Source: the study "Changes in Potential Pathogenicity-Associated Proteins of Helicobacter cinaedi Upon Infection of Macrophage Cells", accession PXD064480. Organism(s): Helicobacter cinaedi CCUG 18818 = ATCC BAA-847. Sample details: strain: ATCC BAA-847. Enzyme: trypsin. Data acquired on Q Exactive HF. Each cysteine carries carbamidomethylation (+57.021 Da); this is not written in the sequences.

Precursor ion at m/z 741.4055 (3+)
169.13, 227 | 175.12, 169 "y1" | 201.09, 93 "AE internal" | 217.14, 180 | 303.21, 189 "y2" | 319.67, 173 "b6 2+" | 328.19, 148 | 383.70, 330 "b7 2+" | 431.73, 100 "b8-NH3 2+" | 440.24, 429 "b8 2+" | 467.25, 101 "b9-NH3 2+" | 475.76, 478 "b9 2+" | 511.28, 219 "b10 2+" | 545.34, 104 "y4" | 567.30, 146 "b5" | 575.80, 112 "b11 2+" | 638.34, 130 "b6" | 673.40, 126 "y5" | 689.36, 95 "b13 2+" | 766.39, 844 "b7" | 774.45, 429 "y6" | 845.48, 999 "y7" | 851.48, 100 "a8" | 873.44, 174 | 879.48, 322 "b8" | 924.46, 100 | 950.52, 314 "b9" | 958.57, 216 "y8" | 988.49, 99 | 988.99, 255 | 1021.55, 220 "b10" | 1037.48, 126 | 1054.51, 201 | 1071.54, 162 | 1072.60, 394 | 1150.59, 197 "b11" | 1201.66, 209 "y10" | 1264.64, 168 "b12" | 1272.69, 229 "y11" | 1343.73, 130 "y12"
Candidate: RPQANAQLAAENIATQLEKR
Chance of being right: 99%
Runners-up: none
Calculated mass: 2221.1927 Da | Mass error: +0.9 ppm | Bonds covered: 14 of 19 | Source protein: Small ribosomal subunit protein uS3 (rpsC, A0AAI8MLI8) | Taxon: Helicobacter cinaedi | Neutral mass: 2221.195 Da | Order not fixed by the main ion series: R1-N5, L17-E18